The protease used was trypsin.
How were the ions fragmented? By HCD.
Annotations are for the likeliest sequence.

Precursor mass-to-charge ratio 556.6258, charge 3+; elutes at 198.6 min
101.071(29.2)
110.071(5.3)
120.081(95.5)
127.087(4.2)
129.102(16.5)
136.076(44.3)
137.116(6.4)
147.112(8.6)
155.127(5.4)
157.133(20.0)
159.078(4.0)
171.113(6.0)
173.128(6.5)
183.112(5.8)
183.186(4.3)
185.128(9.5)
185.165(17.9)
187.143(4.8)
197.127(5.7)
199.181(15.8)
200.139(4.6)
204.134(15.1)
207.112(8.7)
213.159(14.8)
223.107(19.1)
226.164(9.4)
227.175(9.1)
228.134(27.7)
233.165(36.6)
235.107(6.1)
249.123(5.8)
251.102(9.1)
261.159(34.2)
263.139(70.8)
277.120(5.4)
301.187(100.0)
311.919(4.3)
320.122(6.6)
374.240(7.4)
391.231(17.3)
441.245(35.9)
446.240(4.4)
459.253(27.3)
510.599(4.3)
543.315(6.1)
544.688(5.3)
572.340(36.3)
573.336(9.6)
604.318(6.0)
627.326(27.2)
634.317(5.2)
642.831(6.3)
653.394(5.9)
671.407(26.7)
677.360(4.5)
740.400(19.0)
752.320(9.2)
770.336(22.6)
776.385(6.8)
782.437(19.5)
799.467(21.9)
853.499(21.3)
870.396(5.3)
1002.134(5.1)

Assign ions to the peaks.
147.11 y1 +K, 204.13 y2 +G, 301.19 y3 +P, 459.25 y5 +GT, 572.34 y6 +L, 671.41 y7 +V, 799.47 y8 +Q, 251.10 b2 +YS, 770.34 b7, 129.10 y1-H2O, 441.25 y5-H2O, 653.39 y7-H2O, 782.44 y8-NH3, 391.23 y8-H2O^2, 320.12 b3-H2O, 752.32 b7-H2O, 223.11 a2, 171.11 int LG, 185.17 int LV-CO, 200.14 int VQ-CO, 207.11 int SF-CO, 213.16 int LV, 228.13 int VQ, 235.11 int SF, 101.07 immonium Q, 120.08 immonium F, 136.08 immonium Y

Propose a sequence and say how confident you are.
YSSFGDLVQVLGTPGK (prob. 99%)

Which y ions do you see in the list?
y1, y2, y3, y5, y6, y7 and y8.